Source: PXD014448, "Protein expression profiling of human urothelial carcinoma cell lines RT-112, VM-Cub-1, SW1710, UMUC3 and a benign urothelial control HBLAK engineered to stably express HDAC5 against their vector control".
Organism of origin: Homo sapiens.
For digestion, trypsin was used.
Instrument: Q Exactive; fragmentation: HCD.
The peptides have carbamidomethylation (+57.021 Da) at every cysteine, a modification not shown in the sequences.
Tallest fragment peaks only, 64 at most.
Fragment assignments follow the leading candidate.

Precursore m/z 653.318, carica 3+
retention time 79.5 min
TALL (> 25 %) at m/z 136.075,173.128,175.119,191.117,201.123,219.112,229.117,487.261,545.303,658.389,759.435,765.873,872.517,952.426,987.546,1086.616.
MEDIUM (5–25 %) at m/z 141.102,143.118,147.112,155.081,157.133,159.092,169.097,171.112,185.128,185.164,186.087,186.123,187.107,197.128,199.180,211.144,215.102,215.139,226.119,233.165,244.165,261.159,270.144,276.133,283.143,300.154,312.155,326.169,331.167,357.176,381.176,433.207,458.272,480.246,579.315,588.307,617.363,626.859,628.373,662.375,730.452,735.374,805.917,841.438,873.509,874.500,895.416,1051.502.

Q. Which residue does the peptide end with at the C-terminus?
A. That is arginine (R).

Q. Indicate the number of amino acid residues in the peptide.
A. 19 amino acid residues.

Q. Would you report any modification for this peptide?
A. None.

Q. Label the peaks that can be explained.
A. 201.123 = a(2); 175.119 = y(1); 952.426 = y(8); 487.261 = y(4); 765.873 = y(14)^2; 229.117 = b(2); 381.176 = internal-PPGE; 480.246 = internal-PPGEV; 579.315 = internal-PPGEVV; 226.119 = internal-GAP; 300.154 = b(3); 588.307 = y(5); 735.374 = y(6); 357.176 = b(4); 895.416 = y(7); 1051.502 = y(9)

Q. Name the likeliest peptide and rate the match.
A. DLAGAPPGEVVGCFTPQSR
Match probability: 0.99
Not ruled out: none

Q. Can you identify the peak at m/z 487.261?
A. Assignment for m/z 487.261: y(4), i.e. the last 4 residues (PQSR), charge 1+.

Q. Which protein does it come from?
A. Plakophilin-3 (PKP3, Q9Y446), residues 557 to 575.

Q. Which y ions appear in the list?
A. y1, y4, y5, y6, y7, y8, y9 and y14.